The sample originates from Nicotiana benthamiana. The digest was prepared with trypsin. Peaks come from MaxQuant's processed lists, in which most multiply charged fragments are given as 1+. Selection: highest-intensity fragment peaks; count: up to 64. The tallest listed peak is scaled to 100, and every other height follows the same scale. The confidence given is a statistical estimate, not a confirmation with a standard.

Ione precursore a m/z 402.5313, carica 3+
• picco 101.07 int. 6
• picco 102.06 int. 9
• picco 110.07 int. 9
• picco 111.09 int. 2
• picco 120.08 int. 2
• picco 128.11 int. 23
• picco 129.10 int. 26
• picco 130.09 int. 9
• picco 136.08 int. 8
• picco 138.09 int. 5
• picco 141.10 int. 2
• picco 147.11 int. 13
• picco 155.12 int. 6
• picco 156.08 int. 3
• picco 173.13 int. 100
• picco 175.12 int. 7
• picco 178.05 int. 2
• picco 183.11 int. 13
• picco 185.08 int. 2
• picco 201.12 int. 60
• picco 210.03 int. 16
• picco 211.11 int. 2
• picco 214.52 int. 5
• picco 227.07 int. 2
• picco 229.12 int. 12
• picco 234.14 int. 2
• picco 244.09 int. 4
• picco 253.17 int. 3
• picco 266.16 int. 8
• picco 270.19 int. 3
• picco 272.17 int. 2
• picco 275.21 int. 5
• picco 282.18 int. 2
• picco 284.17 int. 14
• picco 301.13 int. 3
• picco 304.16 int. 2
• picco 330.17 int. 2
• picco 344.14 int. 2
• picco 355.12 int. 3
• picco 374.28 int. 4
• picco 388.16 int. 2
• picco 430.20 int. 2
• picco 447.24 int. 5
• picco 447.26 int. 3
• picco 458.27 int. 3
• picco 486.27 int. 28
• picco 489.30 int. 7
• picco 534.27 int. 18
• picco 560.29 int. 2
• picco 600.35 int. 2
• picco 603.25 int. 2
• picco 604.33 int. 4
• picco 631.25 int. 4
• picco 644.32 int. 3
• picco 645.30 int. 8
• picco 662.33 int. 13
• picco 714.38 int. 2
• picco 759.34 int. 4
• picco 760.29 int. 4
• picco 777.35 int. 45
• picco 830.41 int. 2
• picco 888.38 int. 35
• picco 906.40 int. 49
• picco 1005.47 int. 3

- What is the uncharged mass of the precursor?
  From (m/z − 1.00728) × 3 we get 1204.572 Da.

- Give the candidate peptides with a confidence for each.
  VTVEN[Deamidated]QSYHK
Confidence: 0.99

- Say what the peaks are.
  147.11 [y1] | 284.17 [y2] | 447.24 [y3] | 534.27 [y4] | 662.33 [y5] | 777.35 [y6] | 906.40 [y7] | 1005.47 [y8] | 201.12 [b2] | 129.10 [y1-H2O] | 130.09 [y1-NH3] | 266.16 [y2-H2O] | 430.20 [y3-NH3] | 644.32 [y5-H2O] | 645.30 [y5-NH3] | 888.38 [y7-H2O] | 183.11 [b2-H2O] | 282.18 [b3-H2O] | 173.13 [a2] | 211.11 [internal VE-H2O] | 229.12 [internal VE] | 244.09 [internal N[Deamidated]Q] | 301.13 [internal YH] | 330.17 [internal TVE] | 344.14 [internal VEN[Deamidated]] | 388.16 [internal SYH] | 101.07 [immonium Q] | 102.06 [immonium E] | 110.07 [immonium H] | 136.08 [immonium Y]

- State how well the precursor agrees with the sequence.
  The expected m/z is 402.5314, making the error -0.3 ppm.